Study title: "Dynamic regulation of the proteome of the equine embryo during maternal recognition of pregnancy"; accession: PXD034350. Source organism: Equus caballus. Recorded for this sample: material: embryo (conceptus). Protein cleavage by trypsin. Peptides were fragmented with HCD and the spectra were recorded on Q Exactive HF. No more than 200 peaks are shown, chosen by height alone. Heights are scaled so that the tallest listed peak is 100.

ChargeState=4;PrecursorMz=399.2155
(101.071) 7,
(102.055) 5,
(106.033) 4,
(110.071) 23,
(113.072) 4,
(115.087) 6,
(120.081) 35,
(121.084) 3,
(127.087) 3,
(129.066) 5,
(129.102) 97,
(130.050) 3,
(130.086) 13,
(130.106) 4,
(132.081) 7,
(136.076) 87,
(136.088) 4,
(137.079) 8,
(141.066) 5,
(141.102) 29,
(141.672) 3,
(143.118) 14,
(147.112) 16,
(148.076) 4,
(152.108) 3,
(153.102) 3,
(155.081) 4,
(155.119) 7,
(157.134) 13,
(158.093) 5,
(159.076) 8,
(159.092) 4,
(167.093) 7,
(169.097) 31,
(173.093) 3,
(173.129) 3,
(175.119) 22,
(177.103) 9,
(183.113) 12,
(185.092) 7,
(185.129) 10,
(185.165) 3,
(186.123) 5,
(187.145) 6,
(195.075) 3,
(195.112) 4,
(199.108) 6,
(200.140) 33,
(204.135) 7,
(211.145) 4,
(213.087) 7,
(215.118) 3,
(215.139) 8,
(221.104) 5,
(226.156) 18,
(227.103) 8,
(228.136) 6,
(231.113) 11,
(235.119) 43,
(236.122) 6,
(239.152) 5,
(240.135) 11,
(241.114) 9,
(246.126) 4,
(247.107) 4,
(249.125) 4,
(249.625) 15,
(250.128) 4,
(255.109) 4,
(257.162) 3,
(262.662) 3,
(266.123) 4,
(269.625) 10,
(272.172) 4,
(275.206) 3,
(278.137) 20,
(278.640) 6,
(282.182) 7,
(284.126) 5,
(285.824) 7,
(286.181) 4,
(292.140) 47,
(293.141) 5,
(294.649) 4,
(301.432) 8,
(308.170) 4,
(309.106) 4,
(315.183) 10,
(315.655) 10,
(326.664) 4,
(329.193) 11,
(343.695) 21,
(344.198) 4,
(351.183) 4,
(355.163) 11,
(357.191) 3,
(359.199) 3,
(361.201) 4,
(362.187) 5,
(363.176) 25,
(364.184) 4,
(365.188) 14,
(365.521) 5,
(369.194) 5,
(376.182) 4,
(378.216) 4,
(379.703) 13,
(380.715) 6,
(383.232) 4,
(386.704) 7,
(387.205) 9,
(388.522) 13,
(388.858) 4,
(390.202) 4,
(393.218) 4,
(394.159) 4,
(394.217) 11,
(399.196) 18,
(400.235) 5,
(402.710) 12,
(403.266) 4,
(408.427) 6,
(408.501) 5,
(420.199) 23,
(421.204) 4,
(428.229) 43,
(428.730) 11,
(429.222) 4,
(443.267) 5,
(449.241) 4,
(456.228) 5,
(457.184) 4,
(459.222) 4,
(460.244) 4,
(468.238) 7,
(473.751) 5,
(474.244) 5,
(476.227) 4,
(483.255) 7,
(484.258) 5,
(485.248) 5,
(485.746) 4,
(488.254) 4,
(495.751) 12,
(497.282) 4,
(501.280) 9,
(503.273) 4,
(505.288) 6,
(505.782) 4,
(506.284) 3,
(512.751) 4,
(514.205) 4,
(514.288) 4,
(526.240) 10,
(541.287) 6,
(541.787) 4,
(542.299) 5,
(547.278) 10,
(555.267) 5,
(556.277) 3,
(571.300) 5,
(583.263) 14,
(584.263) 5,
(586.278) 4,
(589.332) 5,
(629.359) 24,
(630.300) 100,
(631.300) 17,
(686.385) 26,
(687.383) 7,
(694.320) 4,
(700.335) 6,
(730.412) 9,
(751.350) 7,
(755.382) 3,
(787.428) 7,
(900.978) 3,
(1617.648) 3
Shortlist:
  PHQYPALTPE[+57.0215]QKK 30%
  PHQYPALTPEQK[+57.0215]K 25%
  [+57.0215]-PHQYPALTPEQKK 10%
Positional isomers that this scan does not fully resolve.
Annotated peaks (top candidate):
y1-H2O 129.10
Imm-Y 136.08
b2 235.12
y5 686.39
b3 363.18
Imm-H 110.07
y5(2+) 343.70
y1 147.11
y1-NH3 130.09
y6(2+) 394.22
b4 526.24
Imm-Y+i 137.08
y5+i 687.38
internal PAL 282.18
Imm-Q 101.07
y6 787.43
b12(3+) 483.26
b2+i 236.12
y4 589.33
y5(2+)+i 344.20
b6 694.32
y3 403.27
b3+i 364.18
y1-H2O+i 130.11
internal PALT 383.23
b4-NH3(2+) 255.11
y2 275.21